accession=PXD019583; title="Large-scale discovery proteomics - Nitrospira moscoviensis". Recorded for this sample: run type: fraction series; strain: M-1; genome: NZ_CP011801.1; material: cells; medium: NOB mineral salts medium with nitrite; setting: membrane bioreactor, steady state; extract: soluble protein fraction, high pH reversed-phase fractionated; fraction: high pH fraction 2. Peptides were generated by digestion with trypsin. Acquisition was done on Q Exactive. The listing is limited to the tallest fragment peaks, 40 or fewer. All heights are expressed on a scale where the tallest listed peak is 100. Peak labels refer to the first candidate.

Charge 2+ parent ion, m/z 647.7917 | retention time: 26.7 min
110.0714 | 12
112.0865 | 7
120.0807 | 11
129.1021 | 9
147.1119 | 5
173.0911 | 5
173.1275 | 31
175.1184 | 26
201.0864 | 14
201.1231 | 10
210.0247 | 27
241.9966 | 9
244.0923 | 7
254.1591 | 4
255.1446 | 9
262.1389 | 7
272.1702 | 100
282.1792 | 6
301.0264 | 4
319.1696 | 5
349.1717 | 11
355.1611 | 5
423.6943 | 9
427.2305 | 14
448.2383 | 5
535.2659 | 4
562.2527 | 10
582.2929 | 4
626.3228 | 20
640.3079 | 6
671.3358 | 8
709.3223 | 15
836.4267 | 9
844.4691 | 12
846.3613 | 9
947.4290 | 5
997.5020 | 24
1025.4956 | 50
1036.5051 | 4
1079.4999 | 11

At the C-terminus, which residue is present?
That is arginine (R).

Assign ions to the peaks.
{"175.12": "y1+", "319.17": "y3+", "562.25": "y5+", "709.32": "y6+", "355.16": "y6++", "423.69": "y7++", "947.43": "y8+", "201.09": "b2+", "173.09": "a2+", "110.07": "imm. H", "112.09": "imm. R-NH3", "120.08": "imm. F"}

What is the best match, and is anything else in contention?
- AEFTHFNESGR, 99%

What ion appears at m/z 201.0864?
m/z 201.0864 is due to b2+, that is, the first 2 residues (AE), charge 1+.